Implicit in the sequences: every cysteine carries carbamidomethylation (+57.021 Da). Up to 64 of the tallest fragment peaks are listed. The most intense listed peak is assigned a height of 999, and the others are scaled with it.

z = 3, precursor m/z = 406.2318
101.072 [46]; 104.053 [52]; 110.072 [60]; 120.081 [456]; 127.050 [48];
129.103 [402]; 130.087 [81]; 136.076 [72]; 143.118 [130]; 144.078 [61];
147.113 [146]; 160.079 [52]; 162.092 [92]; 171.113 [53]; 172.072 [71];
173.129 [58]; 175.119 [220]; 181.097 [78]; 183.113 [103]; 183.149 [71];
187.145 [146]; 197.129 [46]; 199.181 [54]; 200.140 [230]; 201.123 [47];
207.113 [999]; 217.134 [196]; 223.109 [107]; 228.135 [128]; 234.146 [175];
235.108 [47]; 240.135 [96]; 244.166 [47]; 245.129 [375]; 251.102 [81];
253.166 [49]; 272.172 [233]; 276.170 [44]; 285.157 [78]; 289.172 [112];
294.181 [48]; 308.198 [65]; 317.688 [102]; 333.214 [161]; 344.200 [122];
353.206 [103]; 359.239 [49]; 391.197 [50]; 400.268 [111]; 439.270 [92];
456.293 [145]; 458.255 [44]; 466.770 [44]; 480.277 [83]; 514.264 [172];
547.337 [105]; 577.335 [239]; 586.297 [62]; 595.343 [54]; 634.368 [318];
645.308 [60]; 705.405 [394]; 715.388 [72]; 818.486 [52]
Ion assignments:
y1 +R	175.119
y2 +P	272.172
y3 +K	400.268
y4 +F	547.337
y5 +S	634.368
y5^2+	317.688
y6 +A	705.405
y6^2+	353.206
y7 +L	818.486
y8^2+ +N	466.770
b2 +NG	172.072
b3 +L	285.157
y6-H2O^2+	344.200
y8-NH3^2+	458.255
a2	144.078
F immonium	120.081
Shortlist: {"NGLNLASFKPR": 0.99}
PTMs: none; Formula: C54H89N17O15; Intensity explained: 30%; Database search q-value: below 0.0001; Observed mass: 1215.674 Da; Order taken from the database: N1-G2

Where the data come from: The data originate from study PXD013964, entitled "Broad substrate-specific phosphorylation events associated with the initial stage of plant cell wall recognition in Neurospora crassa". The sample under study is from Neurospora crassa. Recorded for this sample: strain: FGSC 2489; genotype: wild type; medium: Vogel's salts, pre-grown on 2% sucrose; treatment: D-xylose; dose: 2 mM; time: 2 minute. Digestion: trypsin. Data were collected on Q Exactive.